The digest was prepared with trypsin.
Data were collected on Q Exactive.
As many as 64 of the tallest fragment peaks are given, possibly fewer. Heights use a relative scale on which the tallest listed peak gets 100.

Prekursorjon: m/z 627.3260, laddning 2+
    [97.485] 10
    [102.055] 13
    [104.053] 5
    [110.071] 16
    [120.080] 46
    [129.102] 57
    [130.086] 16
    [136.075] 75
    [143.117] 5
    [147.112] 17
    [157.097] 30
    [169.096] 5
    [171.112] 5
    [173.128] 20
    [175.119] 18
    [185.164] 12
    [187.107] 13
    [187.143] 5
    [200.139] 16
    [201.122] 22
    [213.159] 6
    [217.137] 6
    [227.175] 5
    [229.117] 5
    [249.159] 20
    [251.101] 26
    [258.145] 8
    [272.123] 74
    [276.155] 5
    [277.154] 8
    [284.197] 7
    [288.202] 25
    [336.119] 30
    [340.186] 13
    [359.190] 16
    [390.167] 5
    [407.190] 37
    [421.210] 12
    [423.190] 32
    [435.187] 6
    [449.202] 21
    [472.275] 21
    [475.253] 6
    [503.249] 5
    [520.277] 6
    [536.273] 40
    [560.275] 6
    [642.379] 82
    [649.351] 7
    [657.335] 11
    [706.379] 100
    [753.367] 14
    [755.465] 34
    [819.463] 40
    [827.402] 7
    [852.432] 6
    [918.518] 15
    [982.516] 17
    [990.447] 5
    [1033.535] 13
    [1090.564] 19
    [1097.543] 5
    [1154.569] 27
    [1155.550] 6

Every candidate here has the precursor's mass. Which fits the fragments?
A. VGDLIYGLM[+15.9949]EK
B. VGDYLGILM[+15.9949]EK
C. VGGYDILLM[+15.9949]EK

B, that is, VGDYLGILM[+15.9949]EK. Tally of matched b and y ions: 9 for A, 13 for B and 8 for C.

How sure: confident
Peak identities: imm. E 102.055, imm. M 104.053, a(2) 129.102, y(1)-NH3 130.086, imm. Y 136.075, internal LG-CO 143.117, y(1) 147.112, b(2) 157.097, internal LG 171.112, internal IL 227.175, internal YL-CO 249.159, y(2)-H2O 258.145, b(3) 272.123, y(2) 276.155, internal YL 277.154, internal LGI 284.197, internal GDY 336.119, y(3)-CH4SO 359.190, internal LM[+15.9949]E 390.167, a(4) 407.190, y(3) 423.190, b(4) 435.187, internal GDYL 449.202, y(4)-CH4SO 472.275, internal ILM[+15.9949]E 503.249, y(4) 536.273, y(6)-CH4SO 642.379, y(5) 649.351, y(6) 706.379, y(7)-CH4SO 755.465, y(7) 819.463, y(8) 982.516, y(9) 1097.543, y(10) 1154.569